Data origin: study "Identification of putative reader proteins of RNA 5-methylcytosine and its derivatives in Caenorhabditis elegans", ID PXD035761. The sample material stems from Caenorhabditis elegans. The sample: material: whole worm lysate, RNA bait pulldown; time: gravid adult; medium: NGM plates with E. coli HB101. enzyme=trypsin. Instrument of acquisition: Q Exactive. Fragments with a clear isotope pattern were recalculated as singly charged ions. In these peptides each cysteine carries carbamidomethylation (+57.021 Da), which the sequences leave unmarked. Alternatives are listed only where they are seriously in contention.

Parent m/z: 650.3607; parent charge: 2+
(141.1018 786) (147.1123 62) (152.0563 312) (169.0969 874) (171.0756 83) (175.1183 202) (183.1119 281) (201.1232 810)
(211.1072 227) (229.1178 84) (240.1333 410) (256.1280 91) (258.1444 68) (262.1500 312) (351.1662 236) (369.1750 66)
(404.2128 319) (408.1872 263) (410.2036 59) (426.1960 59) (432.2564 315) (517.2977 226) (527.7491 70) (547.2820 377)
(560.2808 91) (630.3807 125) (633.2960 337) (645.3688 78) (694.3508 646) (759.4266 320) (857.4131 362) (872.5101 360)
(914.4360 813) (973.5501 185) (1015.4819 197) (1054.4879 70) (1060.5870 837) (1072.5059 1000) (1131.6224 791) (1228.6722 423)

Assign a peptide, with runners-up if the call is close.
APASTIQ[Deamidated]ILGAEK, firm, 99%

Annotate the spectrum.
- b(2), 169.0969
- y(10), 1060.5870
- y(11), 1131.6224
- a(2), 141.1018
- y(12), 1228.6722
- b(3), 240.1333
- y(8), 872.5101
- y(7), 759.4266
- y(4), 404.2128
- y(5), 517.2977
- y(9), 973.5501
- y(6), 630.3807
- internal PAS, 256.1280
- y(2)-H2O, 258.1444
- y(1), 147.1123
- b(5)-H2O, 410.2036

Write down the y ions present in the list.
y1, y4, y5, y6, y7, y8, y9, y10, y11 and y12.

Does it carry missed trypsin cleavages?
No missed cleavages.

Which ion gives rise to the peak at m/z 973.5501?
The ion observed at m/z 973.5501 is y(9). It represents the last 9 residues (TIQILGAEK), charge 1+.

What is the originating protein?
Nop domain-containing protein (nol-58, O45012), residues 309 to 321.